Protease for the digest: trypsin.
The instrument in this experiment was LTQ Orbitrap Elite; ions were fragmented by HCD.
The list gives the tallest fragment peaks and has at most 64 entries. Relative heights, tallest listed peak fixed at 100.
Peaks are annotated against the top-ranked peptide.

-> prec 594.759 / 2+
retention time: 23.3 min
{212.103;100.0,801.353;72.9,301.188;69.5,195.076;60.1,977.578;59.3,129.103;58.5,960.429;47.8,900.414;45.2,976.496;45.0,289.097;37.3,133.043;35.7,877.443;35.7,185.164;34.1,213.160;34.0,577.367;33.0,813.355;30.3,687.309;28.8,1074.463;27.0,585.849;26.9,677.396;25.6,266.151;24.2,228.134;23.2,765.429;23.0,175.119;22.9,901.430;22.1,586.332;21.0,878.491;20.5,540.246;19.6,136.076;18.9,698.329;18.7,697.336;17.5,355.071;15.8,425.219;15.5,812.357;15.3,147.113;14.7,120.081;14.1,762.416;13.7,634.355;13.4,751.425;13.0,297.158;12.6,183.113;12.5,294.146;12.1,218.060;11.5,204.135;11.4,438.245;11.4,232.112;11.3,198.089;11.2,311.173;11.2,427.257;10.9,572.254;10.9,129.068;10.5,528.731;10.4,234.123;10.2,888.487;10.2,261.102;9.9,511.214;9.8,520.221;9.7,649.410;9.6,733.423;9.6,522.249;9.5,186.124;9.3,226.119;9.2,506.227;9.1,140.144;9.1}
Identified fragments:
F immonium: 120.081
b2+: 129.068
C(cam) immonium: 133.043
Y immonium: 136.076
y1+: 175.119
a3+: 261.102
b3+: 289.097
y3+: 425.219
y4+: 540.246
y5+: 687.309
y6+: 801.353
y7+: 900.414
Candidate: AGC[Carbamidomethyl]VNFDYSR
Estimated probability: 0.99
Next best: none
Mods: carbamidomethylation on C3
Molecular formula: C50H73N15O17S
Bonds covered: 7 of 9
Neutral mass: 1187.503 Da
Order not shown by the fragments: A1-G2, Y8-S9